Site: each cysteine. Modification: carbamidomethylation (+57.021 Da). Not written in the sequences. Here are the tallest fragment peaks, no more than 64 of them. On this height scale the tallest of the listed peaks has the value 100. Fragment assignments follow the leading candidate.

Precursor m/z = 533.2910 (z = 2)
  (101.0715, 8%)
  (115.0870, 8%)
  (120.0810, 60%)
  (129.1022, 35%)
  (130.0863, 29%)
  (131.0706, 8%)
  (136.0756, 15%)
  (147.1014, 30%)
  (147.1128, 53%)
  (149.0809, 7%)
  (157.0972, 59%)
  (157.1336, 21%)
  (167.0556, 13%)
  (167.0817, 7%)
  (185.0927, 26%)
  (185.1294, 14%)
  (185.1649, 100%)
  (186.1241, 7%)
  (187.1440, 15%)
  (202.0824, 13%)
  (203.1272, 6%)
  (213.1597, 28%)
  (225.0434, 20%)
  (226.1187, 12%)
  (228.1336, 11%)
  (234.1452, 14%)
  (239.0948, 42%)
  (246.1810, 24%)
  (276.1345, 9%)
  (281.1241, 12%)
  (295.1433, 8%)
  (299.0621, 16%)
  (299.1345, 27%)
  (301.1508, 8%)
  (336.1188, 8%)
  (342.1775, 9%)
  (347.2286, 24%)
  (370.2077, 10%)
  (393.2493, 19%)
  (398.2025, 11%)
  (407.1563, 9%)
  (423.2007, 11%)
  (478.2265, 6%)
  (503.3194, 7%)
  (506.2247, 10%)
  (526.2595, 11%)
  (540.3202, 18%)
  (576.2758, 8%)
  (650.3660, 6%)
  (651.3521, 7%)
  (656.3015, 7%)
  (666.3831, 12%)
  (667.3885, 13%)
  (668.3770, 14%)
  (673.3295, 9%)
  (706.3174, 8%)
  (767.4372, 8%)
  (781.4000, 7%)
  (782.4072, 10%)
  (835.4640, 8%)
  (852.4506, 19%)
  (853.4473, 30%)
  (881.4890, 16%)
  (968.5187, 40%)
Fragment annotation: 147.11 [y1 +K], 246.18 [y2 +V], 393.25 [y3 +F], 540.32 [y4 +F], 668.38 [y5 +Q], 767.44 [y6 +V], 881.49 [y7 +N], 968.52 [y8 +S], 185.09 [b2 +PS], 299.13 [b3 +N], 398.20 [b4 +V], 526.26 [b5 +Q], 673.33 [b6 +F], 129.10 [y1-H2O], 130.09 [y1-NH3], 651.35 [y5-NH3], 167.08 [b2-H2O], 281.12 [b3-H2O], 656.30 [b6-NH3], 157.10 [a2], 370.21 [a4], 202.08 [internal-SN], 228.13 [internal-VQ], 276.13 [internal-QF], 295.14 [internal-FF], 301.15 [internal-SNV], 342.18 [internal-NVQ], 423.20 [internal-QFF], 101.07 [imm Q], 120.08 [imm F]
ID: PSNVQFFVK [confident, 99%]
Monoisotopic mass: 1064.5655 Da; Mass error: +1.8 ppm; Matched intensity: 51%; Backbone bonds with an ion: 8 of 8; Protein: SRCR domain-containing protein (CHLRE_05g240700v5, A0A2K3DT68); Protein positions: 567-575; Protein's organism: Chlamydomonas reinhardtii; Residues the ladder does not order: none

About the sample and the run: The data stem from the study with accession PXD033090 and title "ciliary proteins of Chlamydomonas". The sample is from Chlamydomonas reinhardtii. Conditions of this sample: strain: 21gr (CC-1690, mt+); genotype: wild type; material: cilia. Enzymatic digestion was performed using trypsin. How were the spectra acquired? On Q Exactive HF, using HCD.